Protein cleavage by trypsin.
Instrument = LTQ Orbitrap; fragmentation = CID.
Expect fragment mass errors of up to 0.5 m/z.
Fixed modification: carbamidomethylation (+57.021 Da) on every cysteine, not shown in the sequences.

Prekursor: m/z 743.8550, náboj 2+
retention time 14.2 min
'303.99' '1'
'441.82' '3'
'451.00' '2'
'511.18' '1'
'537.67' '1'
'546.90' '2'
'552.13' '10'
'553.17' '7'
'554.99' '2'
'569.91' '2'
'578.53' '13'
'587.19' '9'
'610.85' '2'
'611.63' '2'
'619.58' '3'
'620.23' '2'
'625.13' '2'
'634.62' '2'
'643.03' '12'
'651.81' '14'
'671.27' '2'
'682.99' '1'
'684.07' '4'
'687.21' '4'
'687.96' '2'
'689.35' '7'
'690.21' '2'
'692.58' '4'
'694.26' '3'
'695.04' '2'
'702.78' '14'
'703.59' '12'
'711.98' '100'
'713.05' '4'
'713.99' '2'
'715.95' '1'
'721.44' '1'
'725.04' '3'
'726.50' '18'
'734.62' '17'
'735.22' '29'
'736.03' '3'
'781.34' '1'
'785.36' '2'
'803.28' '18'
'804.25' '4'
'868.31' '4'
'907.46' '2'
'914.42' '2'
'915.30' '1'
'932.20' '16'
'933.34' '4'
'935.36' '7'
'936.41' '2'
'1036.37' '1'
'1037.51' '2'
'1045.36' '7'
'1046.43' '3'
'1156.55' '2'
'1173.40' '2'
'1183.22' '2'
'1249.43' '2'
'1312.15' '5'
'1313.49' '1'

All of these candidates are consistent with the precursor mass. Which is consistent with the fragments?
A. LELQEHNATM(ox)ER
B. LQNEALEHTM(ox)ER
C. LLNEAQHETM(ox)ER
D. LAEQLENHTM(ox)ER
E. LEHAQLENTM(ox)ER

Answer: D, LAEQLENHTM(ox)ER. Number of matched b and y ions: 8 for A, 9 for B, 8 for C, 18 for D and 9 for E.

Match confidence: 0.99
Peaks accounted for: 451.00 is y3; 552.13 is y4; 689.35 is y5; 803.28 is y6; 932.20 is y7; 1045.36 is y8; 1173.40 is y9; 587.19 is y9 2+; 651.81 is y10 2+; 687.21 is y11 2+; 684.07 is b6; 935.36 is b8; 1036.37 is b9; 671.27 is y5-H2O; 914.42 is y7-H2O; 1156.55 is y9-NH3; 734.62 is precursor-H2O 2+; 690.21 is y5 isotope; 804.25 is y6 isotope; 933.34 is y7 isotope; 936.41 is b8 isotope; 1046.43 is y8 isotope